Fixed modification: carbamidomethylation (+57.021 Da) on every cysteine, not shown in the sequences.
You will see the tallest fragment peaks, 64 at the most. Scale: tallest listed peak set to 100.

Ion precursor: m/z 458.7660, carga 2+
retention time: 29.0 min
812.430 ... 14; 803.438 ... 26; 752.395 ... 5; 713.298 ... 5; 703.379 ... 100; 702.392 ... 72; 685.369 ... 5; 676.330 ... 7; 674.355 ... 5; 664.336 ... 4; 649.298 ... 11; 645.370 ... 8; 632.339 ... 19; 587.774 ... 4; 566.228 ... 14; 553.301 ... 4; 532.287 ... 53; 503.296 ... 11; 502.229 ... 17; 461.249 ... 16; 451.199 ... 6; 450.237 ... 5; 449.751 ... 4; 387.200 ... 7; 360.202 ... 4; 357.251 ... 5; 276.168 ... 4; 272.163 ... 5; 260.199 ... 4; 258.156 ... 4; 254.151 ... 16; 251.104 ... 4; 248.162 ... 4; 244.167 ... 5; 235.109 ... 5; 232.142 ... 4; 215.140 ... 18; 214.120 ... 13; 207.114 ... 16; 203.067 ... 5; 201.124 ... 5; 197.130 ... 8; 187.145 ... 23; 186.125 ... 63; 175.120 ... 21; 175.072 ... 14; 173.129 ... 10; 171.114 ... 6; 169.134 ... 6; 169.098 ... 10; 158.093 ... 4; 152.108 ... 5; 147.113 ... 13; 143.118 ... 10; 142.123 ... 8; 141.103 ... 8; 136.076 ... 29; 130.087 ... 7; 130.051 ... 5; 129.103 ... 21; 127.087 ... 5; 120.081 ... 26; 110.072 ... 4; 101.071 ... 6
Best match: ITGIATQGR [35%]; else LTGLATQGR [30%]; else ITGLATQGR [30%]
Observed mass: 915.517 Da
Labelled peaks under the best match:
y1	175.120
y2	232.142
y3	360.202
y4	461.249
y5	532.287
y6	645.370
y7	702.392
y8	803.438
b2	215.140
b3	272.163
y1-17	158.093
y7-17	685.369
b2-18	197.130
b3-18	254.151
a2	187.145
a3	244.167
imm. Q	101.071

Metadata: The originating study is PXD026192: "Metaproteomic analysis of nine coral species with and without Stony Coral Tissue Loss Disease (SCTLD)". Experimental condition: organism: Diploria labyrinthiformis; material: coral nubbin (tissue with skeleton). The digestion used trypsin. Measured on Orbitrap Fusion Lumos.